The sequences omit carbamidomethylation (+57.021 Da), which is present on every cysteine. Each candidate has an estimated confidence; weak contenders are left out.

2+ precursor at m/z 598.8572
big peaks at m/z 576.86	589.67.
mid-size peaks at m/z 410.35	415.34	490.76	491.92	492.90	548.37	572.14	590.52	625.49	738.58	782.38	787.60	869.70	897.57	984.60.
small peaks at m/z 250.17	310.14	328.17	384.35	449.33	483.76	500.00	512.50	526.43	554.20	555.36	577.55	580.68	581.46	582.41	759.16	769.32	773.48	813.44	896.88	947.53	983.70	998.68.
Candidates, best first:
#1 TPEMIIQK(+6.02)PK(+6.02) - confident
Modified residues: a heavy SILAC label on K8 and a heavy SILAC label on K10
Monoisotopic mass: 1195.7037 Da
Matched intensity: 37%
Protein's organism: Mus musculus
Precursor neutral mass: 1195.700 Da
Stretches of unproven order: P9-K10
Fragment matches: y(2) at 250.17, y(3) at 384.35, y(4) at 512.50, y(5) at 625.49, y(6) at 738.58, y(7) at 869.70, y(8) at 998.68, y(8)++ at 500.00, y(9)++ at 548.37, b(3) at 328.17, b(7) at 813.44, b(8) at 947.53, b(3)-H2O at 310.14, parent-H2O++ at 589.67

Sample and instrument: The specimen is from Mus musculus. The study asks which proteins are induced by TGFβ in the mouse pituitary cell line TtT/GF, which has folliculostellate and pericyte-like properties. SILAC was used: vehicle-treated cells in light medium were mixed with heavy-labelled cells treated with TGFβ or with the TGFβ receptor I inhibitor SB431542, in three experiments, with fractionated samples measured twice. The digesting enzyme was trypsin. The instrument used was LTQ Orbitrap. Low-resolution MS/MS; allow 0.5 m/z on fragment masses.